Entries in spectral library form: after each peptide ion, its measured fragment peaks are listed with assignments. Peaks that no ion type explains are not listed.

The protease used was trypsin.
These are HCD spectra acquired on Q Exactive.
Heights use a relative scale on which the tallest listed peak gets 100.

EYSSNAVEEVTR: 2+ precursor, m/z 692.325
136.076 82 imm(Y)
158.093 12 y1-NH3
175.119 37 y1
259.140 12 y2-NH3
265.118 100 a2
273.118 9 int SNA
275.103 22 b2-H2O
276.167 18 y2
293.113 14 b2
300.156 58 int AVE
358.162 12 int VEE
362.136 31 b3-H2O
375.235 26 y3
504.278 34 y4
546.266 11 y10++
615.311 10 y5-H2O
633.321 70 y5
732.389 68 y6
803.427 48 y7
900.440 9 y8-NH3
917.468 33 y8
1004.500 30 y9
1091.534 67 y10
Conf.: very strong

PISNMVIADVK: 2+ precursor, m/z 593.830
129.102 30 y1-H2O
130.087 18 y1-NH3
147.113 30 y1
183.150 100 a2
185.165 3 int VI-CO
201.124 3 int IS
202.083 21 int SN
203.121 3 int MV-CO
211.144 19 b2
213.160 4 int VI
228.171 5 y2-H2O
231.116 4 int MV
246.090 6 int NM
246.181 36 y2
280.166 3 b3-H2O
298.176 9 b3
300.156 11 int IAD
315.167 3 int ISN
333.123 33 int SNM
344.200 2 int MVI
345.159 8 int NMV
361.207 7 y3
394.210 3 b4-H2O
395.194 3 b4-NH3
399.224 6 int VIAD
412.219 8 b4
414.232 2 y4-H2O
432.192 20 int SNMV
432.247 17 y4
446.207 5 int ISNM
515.266 2 a5
526.234 3 b5-NH3
543.260 6 b5
625.299 3 b6-NH3
642.329 5 b6
644.402 6 y6
775.436 3 y7
889.493 1 y8
976.510 11 y9
1089.603 3 y10
Conf.: very strong